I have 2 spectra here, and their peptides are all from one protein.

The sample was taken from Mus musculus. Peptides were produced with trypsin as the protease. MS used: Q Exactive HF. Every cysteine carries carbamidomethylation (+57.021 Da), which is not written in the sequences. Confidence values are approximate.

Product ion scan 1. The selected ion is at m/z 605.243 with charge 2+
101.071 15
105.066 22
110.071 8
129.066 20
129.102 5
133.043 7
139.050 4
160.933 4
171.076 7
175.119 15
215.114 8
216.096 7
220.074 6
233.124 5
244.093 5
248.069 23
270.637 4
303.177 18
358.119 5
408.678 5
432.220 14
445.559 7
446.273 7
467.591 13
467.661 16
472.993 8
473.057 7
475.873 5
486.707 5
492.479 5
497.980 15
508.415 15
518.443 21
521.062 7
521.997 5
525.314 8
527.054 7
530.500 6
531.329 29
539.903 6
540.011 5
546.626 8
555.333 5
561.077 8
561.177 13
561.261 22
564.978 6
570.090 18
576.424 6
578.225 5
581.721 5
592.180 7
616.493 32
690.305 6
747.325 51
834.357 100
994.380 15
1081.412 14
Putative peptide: GASCSGEEEGAR
Assignment confidence: 99%
Assigned peaks:
m/z 175.119: y1 +R
m/z 303.177: y3 +GA
m/z 432.220: y4 +E
m/z 561.261: y5 +E
m/z 690.305: y6 +E
m/z 747.325: y7 +G
m/z 834.357: y8 +S
m/z 994.380: y9 +C
m/z 1081.412: y10 +S
m/z 129.066: b2 +GA
m/z 216.096: b3 +S
m/z 408.678: y8-H2O²⁺
m/z 358.119: b4-H2O
m/z 101.071: a2
m/z 220.074: int(SC-CO)
m/z 248.069: int(SC)
m/z 133.043: imm C(cam)

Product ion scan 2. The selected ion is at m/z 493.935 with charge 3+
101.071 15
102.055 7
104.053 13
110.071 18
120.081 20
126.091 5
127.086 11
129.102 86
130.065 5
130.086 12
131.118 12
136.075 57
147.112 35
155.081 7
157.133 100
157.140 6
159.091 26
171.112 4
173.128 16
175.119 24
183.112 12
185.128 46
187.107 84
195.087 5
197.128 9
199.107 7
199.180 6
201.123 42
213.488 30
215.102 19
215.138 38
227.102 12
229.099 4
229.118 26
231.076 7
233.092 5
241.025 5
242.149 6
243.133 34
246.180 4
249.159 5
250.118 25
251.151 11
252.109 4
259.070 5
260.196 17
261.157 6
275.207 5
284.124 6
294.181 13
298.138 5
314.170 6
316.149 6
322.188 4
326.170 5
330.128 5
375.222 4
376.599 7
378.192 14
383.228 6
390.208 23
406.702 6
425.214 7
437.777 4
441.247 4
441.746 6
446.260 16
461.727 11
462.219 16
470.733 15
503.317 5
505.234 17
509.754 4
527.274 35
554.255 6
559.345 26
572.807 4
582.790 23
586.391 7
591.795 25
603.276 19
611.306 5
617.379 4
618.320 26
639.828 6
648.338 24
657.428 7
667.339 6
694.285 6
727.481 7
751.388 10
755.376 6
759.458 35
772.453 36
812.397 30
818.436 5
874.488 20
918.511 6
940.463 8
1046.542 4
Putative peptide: ALLELQGHLDGASR
Assignment confidence: 99%
Assigned peaks:
m/z 175.119: y1 +R
m/z 390.208: y4 +GAS
m/z 505.234: y5 +D
m/z 618.320: y6 +L
m/z 755.376: y7 +H
m/z 378.192: y7²⁺
m/z 812.397: y8 +G
m/z 406.702: y8²⁺
m/z 940.463: y9 +Q
m/z 470.733: y9²⁺
m/z 527.274: y10²⁺ +L
m/z 591.795: y11²⁺ +E
m/z 648.338: y12²⁺ +L
m/z 185.128: b2 +AL
m/z 461.727: y9-H2O²⁺
m/z 462.219: y9-NH3²⁺
m/z 582.790: y11-H2O²⁺
m/z 639.828: y12-NH3²⁺
m/z 157.133: a2
m/z 101.071: imm Q
m/z 102.055: imm E
m/z 110.071: imm H

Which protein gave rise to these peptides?
Rab11 family-interacting protein 5 (Rab11fip5, Q8R361).

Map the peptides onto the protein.
ALLELQGHLDGASR (320-333), GASCSGEEEGAR (412-423).

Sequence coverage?
They cover 4% of the protein, 26 of its 645 residues.